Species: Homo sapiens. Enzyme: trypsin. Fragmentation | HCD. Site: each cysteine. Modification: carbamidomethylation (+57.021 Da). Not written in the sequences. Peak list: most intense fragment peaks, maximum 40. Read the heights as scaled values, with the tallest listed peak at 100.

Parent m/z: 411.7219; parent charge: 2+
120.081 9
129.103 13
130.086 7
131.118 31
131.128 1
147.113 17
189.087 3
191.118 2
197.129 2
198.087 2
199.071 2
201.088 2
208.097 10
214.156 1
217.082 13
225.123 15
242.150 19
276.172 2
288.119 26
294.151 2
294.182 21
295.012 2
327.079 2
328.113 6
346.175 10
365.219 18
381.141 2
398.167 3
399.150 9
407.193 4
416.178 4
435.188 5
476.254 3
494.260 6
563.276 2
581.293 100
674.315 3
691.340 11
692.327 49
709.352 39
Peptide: LQSEAFK - almost certain, 99%
Mods: none
Error: +1.1 ppm
Cleavages seen: 6 of 6
Neutral mass: 821.429 Da
Residues whose order the peaks leave open: none
Assigned peaks: 147.113 y1 +K; 294.182 y2 +F; 365.219 y3 +A; 494.260 y4 +E; 581.293 y5 +S; 709.352 y6 +Q; 242.150 b2 +LQ; 129.103 y1-18; 130.086 y1-17; 276.172 y2-18; 476.254 y4-18; 691.340 y6-18; 692.327 y6-17; 346.175 y6-18(2+); 225.123 b2-17; 214.156 a2; 189.087 internal SE-28; 199.071 internal SE-18; 201.088 internal EA; 217.082 internal SE; 288.119 internal SEA; 416.178 internal QSEA; 435.188 internal SEAF; 120.081 Imm-F